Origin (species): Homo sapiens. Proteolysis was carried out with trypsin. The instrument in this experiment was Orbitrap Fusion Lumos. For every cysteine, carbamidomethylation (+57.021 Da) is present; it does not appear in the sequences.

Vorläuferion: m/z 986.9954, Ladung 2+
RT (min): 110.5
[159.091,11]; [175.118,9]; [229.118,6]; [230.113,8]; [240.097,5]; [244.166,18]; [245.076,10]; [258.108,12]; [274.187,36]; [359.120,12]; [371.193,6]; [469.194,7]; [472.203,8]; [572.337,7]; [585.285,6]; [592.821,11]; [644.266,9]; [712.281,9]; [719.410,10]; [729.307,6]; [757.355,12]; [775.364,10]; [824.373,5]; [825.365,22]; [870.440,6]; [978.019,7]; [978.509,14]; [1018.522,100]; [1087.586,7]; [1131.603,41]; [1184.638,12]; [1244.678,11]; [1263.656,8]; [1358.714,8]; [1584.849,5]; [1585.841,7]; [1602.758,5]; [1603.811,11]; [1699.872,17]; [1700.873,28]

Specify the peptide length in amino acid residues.
The peptide has 18 residues.

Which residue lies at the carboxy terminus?
K = lysine.

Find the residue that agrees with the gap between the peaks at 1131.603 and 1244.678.
With a residue mass of 113.084, leucine or isoleucine (L/I) matches the gap of 113.075.

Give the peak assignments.
y2 +PK 244.166 | y6 572.337 | y7 +F 719.410 | y10 +PSD 1018.522 | y11 +L 1131.603 | y12 +I 1244.678 | y13 +N 1358.714 | b2 +QE 258.108 | b3 +I 371.193 | b6 +DEN 729.307 | b2-H2O 240.097 | b4-NH3 469.194 | b6-NH3 712.281 | b7-H2O 824.373 | b7-NH3 825.365 | a2 230.113 | internal-ID 229.118 | internal-DE 245.076 | internal-DEN 359.120 | internal-IDEN 472.203

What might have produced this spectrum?
QEIDENILPSDFGGTLPK - very strong, 99%

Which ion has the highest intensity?
It is y10 at m/z 1018.522: the last 10 residues (PSDFGGTLPK), charge 1+.

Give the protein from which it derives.
Retinaldehyde-binding protein 1 (RLBP1, P12271), residues 278 to 295.

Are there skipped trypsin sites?
No.